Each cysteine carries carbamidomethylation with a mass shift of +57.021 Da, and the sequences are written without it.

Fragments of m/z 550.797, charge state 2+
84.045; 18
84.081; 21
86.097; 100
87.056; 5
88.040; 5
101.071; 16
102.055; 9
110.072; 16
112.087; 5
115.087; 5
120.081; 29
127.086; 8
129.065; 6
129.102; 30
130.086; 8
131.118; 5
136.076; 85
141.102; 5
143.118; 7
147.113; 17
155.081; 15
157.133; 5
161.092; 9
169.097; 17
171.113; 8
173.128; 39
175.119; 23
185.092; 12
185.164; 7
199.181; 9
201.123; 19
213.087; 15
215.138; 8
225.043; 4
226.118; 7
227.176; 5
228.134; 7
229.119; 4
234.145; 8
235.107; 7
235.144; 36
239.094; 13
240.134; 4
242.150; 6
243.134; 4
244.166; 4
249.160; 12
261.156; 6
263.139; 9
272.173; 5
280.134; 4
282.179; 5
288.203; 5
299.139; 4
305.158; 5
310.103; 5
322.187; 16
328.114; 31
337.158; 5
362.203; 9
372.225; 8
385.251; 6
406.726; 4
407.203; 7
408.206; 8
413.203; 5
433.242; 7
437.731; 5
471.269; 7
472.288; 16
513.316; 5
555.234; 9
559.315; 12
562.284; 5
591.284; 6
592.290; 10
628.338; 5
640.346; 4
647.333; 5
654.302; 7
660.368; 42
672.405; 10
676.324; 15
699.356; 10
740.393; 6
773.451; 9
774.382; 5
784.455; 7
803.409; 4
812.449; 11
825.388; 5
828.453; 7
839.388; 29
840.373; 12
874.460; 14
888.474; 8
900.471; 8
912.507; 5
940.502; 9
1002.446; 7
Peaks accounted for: 161.092 y2, 900.471 y8, 201.123 b2, 471.269 b4, 699.356 b6, 812.449 b7, 406.726 b7²⁺, 940.502 b8, 173.128 a2, 784.455 a7, 912.507 a8, 84.045 immonium Q-NH3, 86.097 immonium L/I, 87.056 immonium N, 101.071 immonium Q, 112.087 immonium R-NH3
Suggested sequence: SINRPMLQAA (0.40)

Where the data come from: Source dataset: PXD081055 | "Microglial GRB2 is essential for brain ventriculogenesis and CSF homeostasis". The biological source of the sample is Mus musculus. Experimental condition: material: whole brain; genotype: wild type (Grb2 fl/fl control). Digested with trypsin. Data were collected with HCD fragmentation on Q Exactive Plus.